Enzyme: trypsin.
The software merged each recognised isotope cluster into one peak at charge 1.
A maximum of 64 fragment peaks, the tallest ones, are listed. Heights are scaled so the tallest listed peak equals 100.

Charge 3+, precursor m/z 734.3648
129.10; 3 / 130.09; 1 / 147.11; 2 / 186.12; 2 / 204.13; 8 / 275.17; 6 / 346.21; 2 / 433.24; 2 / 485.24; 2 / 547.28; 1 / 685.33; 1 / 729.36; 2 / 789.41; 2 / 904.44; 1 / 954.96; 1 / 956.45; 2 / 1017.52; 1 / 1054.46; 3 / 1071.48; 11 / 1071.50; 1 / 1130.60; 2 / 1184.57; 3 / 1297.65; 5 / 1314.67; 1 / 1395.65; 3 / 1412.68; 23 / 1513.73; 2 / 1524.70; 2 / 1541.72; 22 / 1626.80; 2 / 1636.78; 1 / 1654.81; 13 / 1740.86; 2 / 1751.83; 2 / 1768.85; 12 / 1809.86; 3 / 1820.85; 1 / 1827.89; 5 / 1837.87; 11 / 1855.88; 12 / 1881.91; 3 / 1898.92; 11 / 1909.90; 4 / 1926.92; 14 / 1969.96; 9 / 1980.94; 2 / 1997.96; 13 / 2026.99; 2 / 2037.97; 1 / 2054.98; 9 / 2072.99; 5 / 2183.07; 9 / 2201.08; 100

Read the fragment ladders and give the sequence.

Precursor (3+) at m/z 734.3648: neutral mass 2200.073 Da.

y series | from C-terminus | start H2O + H+ (19.018):
y1 147.11: +128.09 = K
y2 204.13: +57.02 = G
y3 275.17: +71.04 = A
y4 346.21: +71.04 = A
y5 433.24: +87.03 = S
y6 547.28: +114.04 = N
y8 789.41: +242.13 = a gap (could be E + L/I, or K + N, in either order)
y9 904.44: +115.03 = D
y10 1017.52: +113.08 = L/I
y11 1130.60: +113.08 = L/I
Last y -> MH+ (whole peptide): 1070.48 = unidentified residues

b ladder, read from the N-terminal end, beginning with a proton (1.007):
b? 485.24: +484.23 = unidentified residues
b? 685.33: +200.09 = a gap (could be A + E, in either order)
b? 956.45: +271.12 = a gap (could be D + R, in either order)
b? 1071.48: +115.03 = D
b? 1184.57: +113.09 = L/I
b? 1297.65: +113.08 = L/I
b? 1412.68: +115.03 = D
b? 1541.72: +129.04 = E
b? 1654.81: +113.09 = L/I
b? 1768.85: +114.04 = N
b? 1855.88: +87.03 = S
b? 1926.92: +71.04 = A
b? 1997.96: +71.04 = A
b? 2054.98: +57.02 = G
Subtract the last b ion from the whole peptide (MH+, less water): 128.09 = K

From these steps alone: <gap 484.23><gap 200.09><gap 271.12>DLLDELNSAAGK. Leu and Ile weigh the same, so both are written L.

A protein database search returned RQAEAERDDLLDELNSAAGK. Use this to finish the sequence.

- RQAE: calculated 484.239, observed 484.23
- AE: calculated 200.080, observed 200.09
- RD: calculated 271.128, observed 271.12
Whole peptide: calculated 2200.072 Da, measured 2200.073.

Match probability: 99%
Identified fragments: 129.10: y1-H2O; 130.09: y1-NH3; 147.11: y1; 186.12: y2-H2O; 204.13: y2; 275.17: y3; 346.21: y4; 433.24: y5; 485.24: b4; 547.28: y6; 685.33: b6; 789.41: y8; 904.44: y9; 954.96: b17-H2O++; 956.45: b8; 1017.52: y10; 1054.46: b9-NH3; 1071.48: b9; 1130.60: y11; 1184.57: b10; 1297.65: b11; 1395.65: b12-NH3; 1412.68: b12; 1513.73: a13; 1524.70: b13-NH3; 1541.72: b13; 1626.80: a14; 1636.78: b14-H2O; 1654.81: b14; 1740.86: a15; 1751.83: b15-NH3; 1768.85: b15; 1827.89: y17-H2O; 1837.87: b16-H2O; 1855.88: b16; 1898.92: y18-H2O; 1909.90: b17-NH3; 1926.92: b17; 1969.96: a18; 1980.94: b18-NH3; 1997.96: b18; 2026.99: y19-H2O; 2037.97: b19-NH3; 2054.98: b19; 2201.08: precursor